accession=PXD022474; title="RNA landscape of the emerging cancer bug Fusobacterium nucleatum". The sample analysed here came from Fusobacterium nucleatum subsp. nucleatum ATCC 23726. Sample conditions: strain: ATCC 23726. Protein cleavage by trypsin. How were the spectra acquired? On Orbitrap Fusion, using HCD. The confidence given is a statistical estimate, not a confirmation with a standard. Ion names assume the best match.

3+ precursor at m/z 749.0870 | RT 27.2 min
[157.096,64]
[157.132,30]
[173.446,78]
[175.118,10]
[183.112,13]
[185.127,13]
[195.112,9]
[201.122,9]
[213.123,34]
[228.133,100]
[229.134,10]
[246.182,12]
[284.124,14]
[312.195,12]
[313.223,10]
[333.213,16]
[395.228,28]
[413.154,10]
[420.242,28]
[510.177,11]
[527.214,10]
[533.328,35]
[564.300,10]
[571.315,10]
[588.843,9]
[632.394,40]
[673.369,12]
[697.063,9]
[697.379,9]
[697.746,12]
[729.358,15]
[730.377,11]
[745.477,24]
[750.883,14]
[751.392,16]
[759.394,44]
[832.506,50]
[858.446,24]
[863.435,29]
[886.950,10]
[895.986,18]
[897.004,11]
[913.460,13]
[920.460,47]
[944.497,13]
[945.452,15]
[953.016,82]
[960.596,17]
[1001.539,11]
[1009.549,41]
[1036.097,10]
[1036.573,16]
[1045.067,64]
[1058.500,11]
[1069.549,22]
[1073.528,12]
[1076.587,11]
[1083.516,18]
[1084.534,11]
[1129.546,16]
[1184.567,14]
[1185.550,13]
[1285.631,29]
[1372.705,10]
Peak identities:
- y2, 246.182
- y3, 333.213
- y4, 420.242
- y5, 533.328
- y6, 632.394
- y7, 745.477
- y8, 832.506
- y9, 960.596
- y11++, 588.843
- y16++, 895.986
- y17++, 953.016
- y18++, 1009.549
- y18+++, 673.369
- y19++, 1045.067
- b2, 157.096
- b3, 228.133
- b10, 1069.549
- b12, 1285.631
- b14++, 750.883
- y17-NH3++, 944.497
- y19-NH3++, 1036.573
- internal AI-CO, 157.132
- internal SI-H2O, 183.112
- internal AI, 185.127
- internal SI, 201.122
Proposed sequence: GVAINTLREDTDKSIVLSSVK, possible / GVAINTLREDTDKSIVISSVK, possible
Measured neutral mass: 2244.239 Da